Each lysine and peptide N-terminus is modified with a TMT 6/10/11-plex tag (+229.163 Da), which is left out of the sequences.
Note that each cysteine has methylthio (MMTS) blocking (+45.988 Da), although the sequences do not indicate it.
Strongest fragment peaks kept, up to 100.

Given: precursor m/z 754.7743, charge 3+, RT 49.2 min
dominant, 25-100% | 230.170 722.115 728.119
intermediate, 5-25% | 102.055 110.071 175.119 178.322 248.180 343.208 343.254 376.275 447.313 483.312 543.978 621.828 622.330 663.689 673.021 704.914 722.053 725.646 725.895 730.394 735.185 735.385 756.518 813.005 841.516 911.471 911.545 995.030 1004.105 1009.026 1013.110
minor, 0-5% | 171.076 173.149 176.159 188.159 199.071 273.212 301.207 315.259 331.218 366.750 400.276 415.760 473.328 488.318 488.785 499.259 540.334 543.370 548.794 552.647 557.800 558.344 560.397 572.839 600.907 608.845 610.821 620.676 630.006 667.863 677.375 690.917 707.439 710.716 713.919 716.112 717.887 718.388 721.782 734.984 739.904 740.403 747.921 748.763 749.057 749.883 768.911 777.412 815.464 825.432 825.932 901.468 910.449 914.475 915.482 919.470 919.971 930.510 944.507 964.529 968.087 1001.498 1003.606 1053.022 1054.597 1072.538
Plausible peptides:
* IGT[Phospho]GPPTESKPVIAK (95%)
Modified residues: phosphorylation on T3; Precursor error: +0.3 ppm; Observed mass: 2261.301 Da; Stretches of unproven order: P5-E8, S9-K10, P11-V12
Assignments: imm(E) at 102.06, whole tag at 230.17, a1 at 315.26, b1 at 343.25, y1 at 376.28, b2 at 400.28, y2 at 447.31, b3-H3PO4 at 483.31, b4-H3PO4 at 540.33, y3-NH3 at 543.37, y3 at 560.40, y7++ at 600.91, b10-H3PO4++ at 704.91, y9-NH3++ at 707.44, prec-H3PO4+++ at 722.12, prec-H2O+++ at 748.76, y5 at 756.52, y11++ at 813.01, y12++ at 841.52, y14-H3PO4++ at 911.55, b8-H3PO4 at 964.53

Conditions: Source organism: Mus musculus. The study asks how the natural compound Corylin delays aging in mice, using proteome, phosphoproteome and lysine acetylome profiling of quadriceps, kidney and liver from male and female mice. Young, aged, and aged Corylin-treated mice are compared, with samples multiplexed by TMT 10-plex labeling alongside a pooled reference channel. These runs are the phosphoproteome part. Sample details: strain: C57BL/6J; material: quadriceps muscle; extract: TiO2 phosphopeptide enrichment (acetyl-lysine flow-through); sex: female; mixed groups: young, aged, aged + Corylin, pooled reference. The digest was prepared with trypsin. The peptides were measured on Orbitrap Fusion Lumos.